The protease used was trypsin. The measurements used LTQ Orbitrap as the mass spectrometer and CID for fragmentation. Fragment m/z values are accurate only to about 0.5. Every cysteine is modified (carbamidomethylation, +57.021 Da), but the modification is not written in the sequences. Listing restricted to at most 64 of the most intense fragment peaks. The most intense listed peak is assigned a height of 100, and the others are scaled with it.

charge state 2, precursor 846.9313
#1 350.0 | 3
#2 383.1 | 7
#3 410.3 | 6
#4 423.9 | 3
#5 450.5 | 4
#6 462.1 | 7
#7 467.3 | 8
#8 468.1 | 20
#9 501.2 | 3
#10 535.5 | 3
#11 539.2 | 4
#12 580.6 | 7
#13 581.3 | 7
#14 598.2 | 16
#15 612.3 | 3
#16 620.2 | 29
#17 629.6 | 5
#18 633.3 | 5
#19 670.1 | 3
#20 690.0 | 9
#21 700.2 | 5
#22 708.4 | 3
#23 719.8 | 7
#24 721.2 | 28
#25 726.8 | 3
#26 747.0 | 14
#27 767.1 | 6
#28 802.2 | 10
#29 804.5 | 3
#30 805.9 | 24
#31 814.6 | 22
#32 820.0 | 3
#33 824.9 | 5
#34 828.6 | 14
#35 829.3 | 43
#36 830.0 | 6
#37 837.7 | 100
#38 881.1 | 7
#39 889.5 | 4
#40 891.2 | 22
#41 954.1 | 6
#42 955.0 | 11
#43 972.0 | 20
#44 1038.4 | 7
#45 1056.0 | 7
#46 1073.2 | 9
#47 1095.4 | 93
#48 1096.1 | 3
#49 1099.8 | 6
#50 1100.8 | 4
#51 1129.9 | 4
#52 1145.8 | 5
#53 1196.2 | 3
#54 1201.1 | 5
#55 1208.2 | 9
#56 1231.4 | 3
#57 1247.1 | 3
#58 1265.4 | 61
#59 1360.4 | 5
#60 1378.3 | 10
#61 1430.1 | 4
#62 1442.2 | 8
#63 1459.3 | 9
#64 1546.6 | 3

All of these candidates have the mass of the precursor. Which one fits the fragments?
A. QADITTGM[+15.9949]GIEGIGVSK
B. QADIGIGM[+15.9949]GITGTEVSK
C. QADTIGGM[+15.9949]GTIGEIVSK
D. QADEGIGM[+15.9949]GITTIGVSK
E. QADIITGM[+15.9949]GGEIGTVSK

B, i.e. QADIGIGM[+15.9949]GITGTEVSK.

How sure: 0.99
Annotation: y4+ at 462.1, y6+ at 620.2, y7+ at 721.2, y9+ at 891.2, y10+ at 1038.4, y11+ at 1095.4, y12+ at 1208.2, y13+ at 1265.4, y13++ at 633.3, y14+ at 1378.3, y14++ at 690.0, y15++ at 747.0, b6+ at 598.2, b8+ at 802.2, b11+ at 1073.2, b13+ at 1231.4, b15+ at 1459.3, b5-NH3+ at 468.1, b10-H2O+ at 954.1, precursor-H2O++ at 837.7